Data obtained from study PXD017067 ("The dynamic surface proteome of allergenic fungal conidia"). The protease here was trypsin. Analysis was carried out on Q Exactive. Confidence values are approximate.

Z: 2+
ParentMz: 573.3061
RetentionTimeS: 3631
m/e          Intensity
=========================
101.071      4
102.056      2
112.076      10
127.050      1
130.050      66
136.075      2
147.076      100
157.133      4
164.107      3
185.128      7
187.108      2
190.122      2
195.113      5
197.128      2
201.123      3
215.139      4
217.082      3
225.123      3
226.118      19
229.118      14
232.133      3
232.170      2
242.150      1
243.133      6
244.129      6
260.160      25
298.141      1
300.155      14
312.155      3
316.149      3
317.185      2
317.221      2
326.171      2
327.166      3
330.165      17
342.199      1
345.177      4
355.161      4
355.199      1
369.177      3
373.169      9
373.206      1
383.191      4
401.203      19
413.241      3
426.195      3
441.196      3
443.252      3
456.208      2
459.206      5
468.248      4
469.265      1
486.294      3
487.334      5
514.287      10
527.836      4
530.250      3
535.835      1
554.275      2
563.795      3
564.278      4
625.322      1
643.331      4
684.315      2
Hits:
1. GSVEITDLAIQ	70%
Ions assigned:
ion	m/z
imm Q	101.071
imm E	102.056
b2-H2O	127.050
y1-NH3	130.050
y1	147.076
internal LA-CO	157.133
internal LA	185.128
internal SV	187.108
internal IT-H2O	197.128
internal VE-CO	201.123
internal IT	215.139
internal TD	217.082
b3-H2O	226.118
internal VE	229.118
y2-H2O	242.150
y2-NH3	243.133
b3	244.129
y2	260.160
internal SVE-H2O	298.141
internal DLA	300.155
internal ITD-H2O	312.155
internal SVE	316.149
internal ITD	330.165
a4	345.177
b4-H2O	355.161
b4	373.169
internal TDLA	401.203
internal DLAI	413.241
internal VEIT	443.252
internal EITD	459.206
b5-H2O	468.248
y6-NH3	643.331
b7-H2O	684.315